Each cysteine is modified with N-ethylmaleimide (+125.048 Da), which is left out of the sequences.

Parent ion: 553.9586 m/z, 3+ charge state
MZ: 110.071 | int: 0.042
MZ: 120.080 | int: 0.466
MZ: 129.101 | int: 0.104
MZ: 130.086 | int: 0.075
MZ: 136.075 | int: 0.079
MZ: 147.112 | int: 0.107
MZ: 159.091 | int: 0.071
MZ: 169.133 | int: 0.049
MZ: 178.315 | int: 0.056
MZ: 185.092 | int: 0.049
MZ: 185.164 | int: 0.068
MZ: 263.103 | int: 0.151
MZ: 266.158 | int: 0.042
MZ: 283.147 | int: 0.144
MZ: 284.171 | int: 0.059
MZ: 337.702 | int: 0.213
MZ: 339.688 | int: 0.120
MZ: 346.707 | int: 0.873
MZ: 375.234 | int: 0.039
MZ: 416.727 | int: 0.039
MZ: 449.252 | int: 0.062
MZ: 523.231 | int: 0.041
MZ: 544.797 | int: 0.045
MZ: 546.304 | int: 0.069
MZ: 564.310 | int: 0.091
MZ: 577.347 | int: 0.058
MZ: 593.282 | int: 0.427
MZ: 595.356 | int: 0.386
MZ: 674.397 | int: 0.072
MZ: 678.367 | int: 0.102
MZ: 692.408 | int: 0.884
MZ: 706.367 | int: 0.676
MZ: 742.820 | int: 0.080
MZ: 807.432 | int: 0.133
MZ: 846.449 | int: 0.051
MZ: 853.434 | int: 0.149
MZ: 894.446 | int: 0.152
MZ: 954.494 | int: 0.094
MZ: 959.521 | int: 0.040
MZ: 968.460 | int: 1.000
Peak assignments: b7 (968.460), y6 (692.408), y6++ (346.707), b5 (706.367), immonium F (120.080), b4 (593.282), y5 (595.356), y6-H2O++ (337.702), internal-FD (263.103), b6 (853.434), y7 (807.432), y1 (147.112), y1-H2O (129.101), a5 (678.367), y8 (954.494), immonium Y (136.075), y1-NH3 (130.086), y6-H2O (674.397), immonium W (159.091), internal-PPTLH (546.304), internal-PTLH (449.252), y2 (284.171), y5-H2O (577.347), immonium H (110.071), y2-H2O (266.158)
Suggested sequence: SRWYIFDPPTLHK (99%)
Modified residues: none
Molecular formula: C80H114N20O19
Precursor error: -1.8 ppm
Intensity explained: 86%
Bond coverage: 7 of 12
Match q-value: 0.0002
Observed mass: 1658.854 Da
Order not fixed by the main ion series: S1-Y4, P9-L11

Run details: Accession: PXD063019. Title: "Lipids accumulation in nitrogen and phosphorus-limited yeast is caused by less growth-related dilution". Organisms in this study: Yarrowia lipolytica and Rhodotorula toruloides. Digestion enzyme: trypsin. Fragmentation: HCD.